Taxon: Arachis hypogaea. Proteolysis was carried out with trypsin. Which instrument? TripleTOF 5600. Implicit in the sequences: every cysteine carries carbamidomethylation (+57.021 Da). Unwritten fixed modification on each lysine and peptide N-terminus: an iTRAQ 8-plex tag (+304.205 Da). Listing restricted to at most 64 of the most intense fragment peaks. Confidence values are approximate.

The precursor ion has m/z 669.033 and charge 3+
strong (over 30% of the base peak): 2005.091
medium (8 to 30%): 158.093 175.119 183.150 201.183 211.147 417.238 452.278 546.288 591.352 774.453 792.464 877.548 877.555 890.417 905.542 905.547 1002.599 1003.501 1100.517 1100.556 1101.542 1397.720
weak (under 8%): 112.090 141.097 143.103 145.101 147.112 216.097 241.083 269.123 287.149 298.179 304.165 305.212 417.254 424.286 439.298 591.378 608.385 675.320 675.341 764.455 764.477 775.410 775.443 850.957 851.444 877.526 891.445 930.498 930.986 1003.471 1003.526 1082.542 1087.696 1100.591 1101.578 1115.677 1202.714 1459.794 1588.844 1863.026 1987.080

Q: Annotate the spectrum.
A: y1 +R (175.12), y2 +E (304.17), y3 +L (417.24), y4 +E (546.29), y5 +E (675.34), y7 +SQ (890.42), y8 +L (1003.50), y9 +P (1100.56), y12 +PSI (1397.72), b1 +F (452.28), b2 +R (608.39), b4 +PS (792.46), b5 +I (905.55), b6 +P (1002.60), b7 +L (1115.68), b8 +S (1202.71), b10 +QE (1459.79), b11 +E (1588.84), y1-17 (158.09), y9-18 (1082.54), b2-17 (591.35), b4-18 (774.45), b4-17 (775.44), a1 (424.29), a5 (877.56), p (2005.09), whole tag (305.21)

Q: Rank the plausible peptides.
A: FRPSIPLSQEELER
Match probability: 99%

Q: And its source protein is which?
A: 4-alpha-glucanotransferase (Ahy_B06g083622, A0A444YQ95), residues 565 to 578 (not unique: other genes encoding it, 1).

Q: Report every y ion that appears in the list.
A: y1, y2, y3, y4, y5, y7, y8, y9 and y12.

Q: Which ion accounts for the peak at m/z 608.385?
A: Identity of m/z 608.385: b2 - the first 2 residues (FR), charge 1+.